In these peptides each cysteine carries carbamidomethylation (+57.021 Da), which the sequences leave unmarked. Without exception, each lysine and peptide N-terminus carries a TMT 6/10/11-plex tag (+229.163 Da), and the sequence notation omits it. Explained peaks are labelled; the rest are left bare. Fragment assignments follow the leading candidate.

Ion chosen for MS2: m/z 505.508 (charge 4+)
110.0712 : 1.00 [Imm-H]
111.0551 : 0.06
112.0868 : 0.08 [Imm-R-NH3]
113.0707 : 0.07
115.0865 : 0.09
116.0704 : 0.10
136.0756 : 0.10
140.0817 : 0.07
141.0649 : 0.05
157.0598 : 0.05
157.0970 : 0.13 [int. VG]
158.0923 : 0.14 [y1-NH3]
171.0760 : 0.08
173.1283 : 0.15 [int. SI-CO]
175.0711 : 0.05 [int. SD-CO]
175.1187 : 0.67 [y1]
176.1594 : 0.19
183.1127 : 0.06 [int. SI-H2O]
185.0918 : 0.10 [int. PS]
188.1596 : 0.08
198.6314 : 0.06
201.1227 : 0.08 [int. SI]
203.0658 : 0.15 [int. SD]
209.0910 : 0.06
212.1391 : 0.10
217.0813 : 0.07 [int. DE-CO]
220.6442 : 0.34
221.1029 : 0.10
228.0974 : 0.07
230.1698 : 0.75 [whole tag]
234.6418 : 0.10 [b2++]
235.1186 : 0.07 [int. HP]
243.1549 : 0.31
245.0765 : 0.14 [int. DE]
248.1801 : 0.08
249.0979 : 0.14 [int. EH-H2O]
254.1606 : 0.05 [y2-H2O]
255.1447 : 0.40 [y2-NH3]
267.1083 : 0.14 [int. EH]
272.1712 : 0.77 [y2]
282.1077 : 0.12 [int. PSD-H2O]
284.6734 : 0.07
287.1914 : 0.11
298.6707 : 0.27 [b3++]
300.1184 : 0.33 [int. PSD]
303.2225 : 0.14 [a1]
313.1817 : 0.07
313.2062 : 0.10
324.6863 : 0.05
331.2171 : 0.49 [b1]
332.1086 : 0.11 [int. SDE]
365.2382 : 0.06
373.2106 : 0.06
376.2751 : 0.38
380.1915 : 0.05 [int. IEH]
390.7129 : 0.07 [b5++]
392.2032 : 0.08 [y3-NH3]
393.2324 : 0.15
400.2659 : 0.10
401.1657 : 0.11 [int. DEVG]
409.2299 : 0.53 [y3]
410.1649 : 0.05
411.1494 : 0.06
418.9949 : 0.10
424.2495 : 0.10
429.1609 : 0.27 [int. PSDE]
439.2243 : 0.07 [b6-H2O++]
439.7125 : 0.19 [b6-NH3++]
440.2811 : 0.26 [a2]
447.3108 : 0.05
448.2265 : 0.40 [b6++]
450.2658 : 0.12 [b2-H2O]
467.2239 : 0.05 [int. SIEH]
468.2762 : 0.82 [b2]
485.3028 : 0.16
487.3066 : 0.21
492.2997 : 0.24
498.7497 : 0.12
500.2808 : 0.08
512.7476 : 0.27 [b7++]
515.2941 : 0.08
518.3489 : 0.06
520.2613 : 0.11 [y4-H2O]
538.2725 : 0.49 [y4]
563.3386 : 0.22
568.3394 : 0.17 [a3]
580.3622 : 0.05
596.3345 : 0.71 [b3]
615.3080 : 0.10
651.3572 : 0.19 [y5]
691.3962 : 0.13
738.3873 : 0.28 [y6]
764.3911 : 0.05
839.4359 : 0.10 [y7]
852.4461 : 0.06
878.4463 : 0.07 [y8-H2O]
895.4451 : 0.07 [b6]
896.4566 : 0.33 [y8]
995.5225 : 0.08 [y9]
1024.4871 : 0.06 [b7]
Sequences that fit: {"THQPSDEVGTSIEHPR": 0.99}
Formula: C82[13C]4H136N25[15N]O30 | Intensity explained: 71% | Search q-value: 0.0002 | Protein's organism: Homo sapiens | Precursor neutral mass: 2018.003 Da

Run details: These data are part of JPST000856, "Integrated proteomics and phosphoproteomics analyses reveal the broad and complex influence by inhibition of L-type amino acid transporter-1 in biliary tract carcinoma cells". Sample origin: Homo sapiens. Recorded for this sample: strain: KKU-100; material: biliary tract cancer cells; extract: whole proteome. Digestion was done with trypsin. Measurements were performed with Q Exactive as the instrument.